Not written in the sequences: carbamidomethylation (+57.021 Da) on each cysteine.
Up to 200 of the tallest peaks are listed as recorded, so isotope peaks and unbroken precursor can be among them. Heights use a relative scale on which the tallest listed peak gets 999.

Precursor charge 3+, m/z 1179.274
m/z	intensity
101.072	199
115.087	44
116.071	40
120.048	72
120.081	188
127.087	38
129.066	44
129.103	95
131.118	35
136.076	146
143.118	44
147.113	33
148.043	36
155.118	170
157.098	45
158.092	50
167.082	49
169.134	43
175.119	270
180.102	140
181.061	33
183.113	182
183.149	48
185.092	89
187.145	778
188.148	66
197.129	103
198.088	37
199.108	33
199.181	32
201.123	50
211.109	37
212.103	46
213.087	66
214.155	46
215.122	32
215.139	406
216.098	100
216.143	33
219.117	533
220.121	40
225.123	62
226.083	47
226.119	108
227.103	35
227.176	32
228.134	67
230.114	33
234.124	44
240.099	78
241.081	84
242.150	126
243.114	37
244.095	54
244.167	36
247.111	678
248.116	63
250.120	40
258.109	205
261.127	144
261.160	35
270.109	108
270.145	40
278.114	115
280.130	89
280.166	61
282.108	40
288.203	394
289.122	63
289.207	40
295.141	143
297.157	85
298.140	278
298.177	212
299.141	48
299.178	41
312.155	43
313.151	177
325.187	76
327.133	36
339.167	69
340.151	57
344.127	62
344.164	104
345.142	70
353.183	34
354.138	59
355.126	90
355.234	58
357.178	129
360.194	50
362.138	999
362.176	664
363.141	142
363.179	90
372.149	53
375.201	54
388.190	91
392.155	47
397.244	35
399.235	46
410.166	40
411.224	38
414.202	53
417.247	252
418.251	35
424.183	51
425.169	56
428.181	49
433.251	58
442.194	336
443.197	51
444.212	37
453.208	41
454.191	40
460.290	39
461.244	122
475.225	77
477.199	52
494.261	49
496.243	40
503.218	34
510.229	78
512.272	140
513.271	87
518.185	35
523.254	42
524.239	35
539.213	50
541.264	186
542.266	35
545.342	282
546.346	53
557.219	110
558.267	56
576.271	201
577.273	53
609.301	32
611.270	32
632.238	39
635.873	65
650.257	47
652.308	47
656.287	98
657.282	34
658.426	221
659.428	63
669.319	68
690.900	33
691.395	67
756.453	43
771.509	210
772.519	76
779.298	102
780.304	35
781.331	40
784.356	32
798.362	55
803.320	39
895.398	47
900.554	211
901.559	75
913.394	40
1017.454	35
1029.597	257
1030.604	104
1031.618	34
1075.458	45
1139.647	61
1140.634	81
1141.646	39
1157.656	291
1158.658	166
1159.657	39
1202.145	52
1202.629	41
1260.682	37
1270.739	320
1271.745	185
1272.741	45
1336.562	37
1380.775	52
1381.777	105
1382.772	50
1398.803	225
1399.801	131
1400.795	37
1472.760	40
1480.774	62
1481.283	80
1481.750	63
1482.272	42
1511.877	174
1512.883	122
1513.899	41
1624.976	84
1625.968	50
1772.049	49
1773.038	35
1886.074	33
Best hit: TLM(+15.99)VDPSQEVQENYNFLLQLQEELLKELR (0.99)
Modified residues: oxidation on M3; Explained intensity: 74%; Source protein: FACT complex subunit SPT16 (SUPT16H, Q9Y5B9); Protein positions: 289-317; Species: Homo sapiens; Precursor neutral mass: 3534.800 Da; Order taken from the database: T1-L2, P6-E9, V10-Y14
Peak labels: 101.072 (imm(Q)), 120.081 (imm(F)), 136.076 (imm(Y)), 157.098 (int PS-28), 158.092 (y1-17), 167.082 (int PS-18), 175.119 (y1), 185.092 (int PS), 187.145 (a2), 188.148 (a2 M+1), 197.129 (b2-18), 198.088 (int SQ-18), 199.181 (int LL-28), 213.087 (int DP), 214.155 (int LQ-28), 215.139 (b2), 216.098 (int SQ), 216.143 (b2 M+1), 219.117 (int M(+15.99)V-28), 220.121 (int M(+15.99)V-28 M+1), 226.083 (int EN-18), 227.176 (int LL), 228.134 (int VQ), 230.114 (int QE-28), 240.099 (int QE-18), 242.150 (int LQ), 244.095 (int EN), 247.111 (int M(+15.99)V), 248.116 (int M(+15.99)V M+1), 250.120 (int NY-28), 258.109 (int QE), 261.127 (int LM(+15.99)), 261.160 (int FL), 278.114 (int NY), 288.203 (y2), 289.207 (y2 M+1), 295.141 (int PSQ-18), 298.177 (b3-64), 299.178 (b3-64 M+1), 312.155 (int VDP), 313.151 (int PSQ), 327.133 (int SQE-18), 339.167 (int QEV-18), 344.164 (b3-18), 345.142 (int SQE), 355.234 (int LLQ), 357.178 (int QEV), 360.194 (int LM(+15.99)V), 362.138 (int M(+15.99)VD), 362.176 (b3), 363.141 (int M(+15.99)VD M+1), 363.179 (b3 M+1), 375.201 (int NFL), 392.155 (int NYN), 397.244 (b4-64), 399.235 (y3-18), 417.247 (y3), 418.251 (y3 M+1), 428.181 (int DPSQ), 433.251 (a4), 442.194 (int PSQE), 443.197 (int PSQE M+1), 444.212 (int SQEV), 461.244 (b4), 475.225 (int LM(+15.99)VD), 512.272 (b5-64), 541.264 (int PSQEV), 542.266 (int PSQEV M+1), 545.342 (y4), 546.346 (y4 M+1), 576.271 (b5), 577.273 (b5 M+1), 635.873 (y10^2), 658.426 (y5), 659.428 (y5 M+1), 669.319 (int PSQEVQ), 690.900 (y11-18^2), 691.395 (y11-17^2), 771.509 (y6), 772.519 (y6 M+1), 900.554 (y7), 901.559 (y7 M+1), 1017.454 (b9), 1029.597 (y8), 1030.604 (y8 M+1), 1139.647 (y9-18), 1140.634 (y9-17), 1141.646 (y9-17 M+1), 1157.656 (y9), 1158.658 (y9 M+1), 1159.657 (y9 M+2), 1202.145 (y19-17^2), 1270.739 (y10), 1271.745 (y10 M+1), 1272.741 (y10 M+2), 1381.777 (y11-17), 1382.772 (y11-17 M+1), 1398.803 (y11), 1399.801 (y11 M+1), 1400.795 (y11 M+2), 1480.774 (y24^2), 1481.283 (y24^2 M+1), 1511.877 (y12), 1512.883 (y12 M+1), 1624.976 (y13), 1625.968 (y13 M+1), 1772.049 (y14), 1773.038 (y14 M+1), 1886.074 (y15)

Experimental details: Sample species: Homo sapiens. Peptides were generated by digestion with trypsin. Tandem mass spectra were obtained by HCD.